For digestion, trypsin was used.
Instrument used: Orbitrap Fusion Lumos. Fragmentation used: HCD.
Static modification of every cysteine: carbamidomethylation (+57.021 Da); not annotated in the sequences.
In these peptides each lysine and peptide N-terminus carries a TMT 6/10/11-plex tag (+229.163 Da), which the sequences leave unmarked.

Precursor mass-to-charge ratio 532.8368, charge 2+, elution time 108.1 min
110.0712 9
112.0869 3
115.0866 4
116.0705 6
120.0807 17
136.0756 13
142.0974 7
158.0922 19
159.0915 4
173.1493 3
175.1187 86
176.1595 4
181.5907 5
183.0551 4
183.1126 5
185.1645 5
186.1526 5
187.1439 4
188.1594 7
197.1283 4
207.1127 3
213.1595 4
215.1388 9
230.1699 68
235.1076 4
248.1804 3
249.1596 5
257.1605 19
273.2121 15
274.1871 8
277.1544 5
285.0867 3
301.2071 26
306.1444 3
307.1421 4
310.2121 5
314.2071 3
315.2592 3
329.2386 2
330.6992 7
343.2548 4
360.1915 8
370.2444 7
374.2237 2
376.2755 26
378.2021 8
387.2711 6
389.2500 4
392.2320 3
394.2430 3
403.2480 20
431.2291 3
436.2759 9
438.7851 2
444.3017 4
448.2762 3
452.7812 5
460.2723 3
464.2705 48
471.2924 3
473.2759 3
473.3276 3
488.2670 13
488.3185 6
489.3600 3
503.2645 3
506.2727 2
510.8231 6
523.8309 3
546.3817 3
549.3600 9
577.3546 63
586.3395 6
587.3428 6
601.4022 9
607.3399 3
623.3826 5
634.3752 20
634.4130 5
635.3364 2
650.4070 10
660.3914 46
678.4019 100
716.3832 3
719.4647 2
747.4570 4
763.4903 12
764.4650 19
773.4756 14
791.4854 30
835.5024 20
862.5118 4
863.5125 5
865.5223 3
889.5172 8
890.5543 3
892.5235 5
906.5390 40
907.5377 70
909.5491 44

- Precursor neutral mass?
  The m/z less the proton mass (1.00728), all multiplied by 2, is 1063.659 Da.

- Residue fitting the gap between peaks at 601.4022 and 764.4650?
  The interval measures 163.0628 and matches tyrosine (Y), residue mass 163.0633.

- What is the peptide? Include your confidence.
  AYLTLVR, probability 0.99

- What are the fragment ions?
  112.0869 -> imm. R-NH3, 136.0756 -> imm. Y, 158.0922 -> y1-NH3, 175.1187 -> y1, 185.1645 -> int(LV-CO), 187.1439 -> int(LT-CO), 197.1283 -> int(LT-H2O), 213.1595 -> int(LV), 215.1388 -> int(LT), 230.1699 -> whole tag, 249.1596 -> int(YL-CO), 257.1605 -> y2-NH3, 273.2121 -> a1, 274.1871 -> y2, 277.1544 -> int(YL), 301.2071 -> b1, 314.2071 -> int(TLV), 360.1915 -> int(YLT-H2O), 370.2444 -> y3-NH3, 374.2237 -> y6-NH3²⁺, 378.2021 -> int(YLT), 387.2711 -> y3, 436.2759 -> a2, 464.2705 -> b2, 471.2924 -> y4-NH3, 488.3185 -> y4, 523.8309 -> parent-H2O²⁺, 549.3600 -> a3, 577.3546 -> b3, 601.4022 -> y5, 650.4070 -> a4, 660.3914 -> b4-H2O, 678.4019 -> b4, 763.4903 -> a5, 764.4650 -> y6, 773.4756 -> b5-H2O, 791.4854 -> b5, 890.5543 -> b6

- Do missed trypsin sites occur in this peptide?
  Zero.

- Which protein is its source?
  Annexin (A0A8D0QD53), residues 289 to 295; it is shared, with other genes numbering 5.

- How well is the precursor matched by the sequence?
  That is an error of -0.2 ppm, since the calculated m/z is 532.8369.